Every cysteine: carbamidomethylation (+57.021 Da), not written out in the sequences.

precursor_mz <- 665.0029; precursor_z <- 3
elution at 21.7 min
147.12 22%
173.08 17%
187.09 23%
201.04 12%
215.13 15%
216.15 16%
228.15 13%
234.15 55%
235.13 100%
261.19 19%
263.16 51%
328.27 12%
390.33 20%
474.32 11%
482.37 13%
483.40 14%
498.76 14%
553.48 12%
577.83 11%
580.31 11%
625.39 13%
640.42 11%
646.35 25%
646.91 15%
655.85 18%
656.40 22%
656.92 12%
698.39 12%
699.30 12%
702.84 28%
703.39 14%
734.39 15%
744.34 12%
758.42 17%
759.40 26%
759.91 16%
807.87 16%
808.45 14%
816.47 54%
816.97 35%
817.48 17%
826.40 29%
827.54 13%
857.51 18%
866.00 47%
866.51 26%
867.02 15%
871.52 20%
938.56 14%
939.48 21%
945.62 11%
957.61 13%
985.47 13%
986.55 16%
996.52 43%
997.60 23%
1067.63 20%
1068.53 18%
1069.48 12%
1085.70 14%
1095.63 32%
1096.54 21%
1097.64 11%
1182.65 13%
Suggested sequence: DFVNLNTHVHNIDNVNK (confidence 99%)
Mods: none | Theoretical neutral mass: 1991.9813 Da | Mass error: +2.8 ppm | Matched intensity: 30% | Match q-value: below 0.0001 | Taxon: Nitrosopumilus maritimus | Residues the ladder does not order: V3-N4, L5-N6, T7-H10, N11-D13, N14-V15
Peak annotations:
235.13 → a2
816.47 → y7
263.16 → b2
866.00 → y15(2+)
702.84 → y12(2+) or b12(2+)
759.40 → y13(2+)
147.12 → y1
939.48 → y16(2+)
261.19 → y2
703.39 → b6
580.31 → b10-H2O(2+)
474.32 → y4

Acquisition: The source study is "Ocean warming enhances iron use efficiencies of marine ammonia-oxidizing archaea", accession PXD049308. In terms of species, the sample is from Nitrosopumilus maritimus SCM1. Conditions of this sample: strain: SCM1; material: whole cells; medium: trace metal clean medium with 1 mM ammonia. The proteins had been digested by trypsin. Instrument used: Orbitrap Fusion. The fragment scans are low resolution (about ±0.5 m/z).